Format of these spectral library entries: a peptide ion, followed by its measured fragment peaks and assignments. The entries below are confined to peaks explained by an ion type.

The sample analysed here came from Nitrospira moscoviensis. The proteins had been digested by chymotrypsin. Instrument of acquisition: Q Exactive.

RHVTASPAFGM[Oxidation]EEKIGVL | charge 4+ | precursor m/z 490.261
141.10=38 [int. PA-CO]
157.10=16 [int. GV]
169.10=31 [int. PA]
205.06=17 [int. GM[Oxidation]]
238.64=21 [b(4)-H2O++]
247.65=20 [b(4)++]
256.13=13 [int. ASP]
274.16=15 [b(5)-H2O++]
283.16=14 [b(5)++]
294.17=48 [b(2)]
317.67=56 [b(6)-H2O++]
326.68=37 [b(6)++]
365.24=11 [a(3)]
366.20=20 [b(7)-H2O++]
375.21=32 [b(7)++]
393.24=29 [b(3)]
398.28=11 [int. KIGV]
410.73=35 [b(8)++]
494.29=17 [b(4)]
500.27=12 [int. EEKI]
512.77=11 [b(10)++]
529.37=17 [y(5)]
565.32=38 [b(5)]
624.36=25 [a(6)]
634.34=92 [b(6)-H2O]
652.35=100 [b(6)]
658.42=13 [y(6)]
792.45=32 [a(8)]
820.44=76 [b(8)]
967.51=15 [b(9)]
1024.53=12 [b(10)]
Est. probability: 99%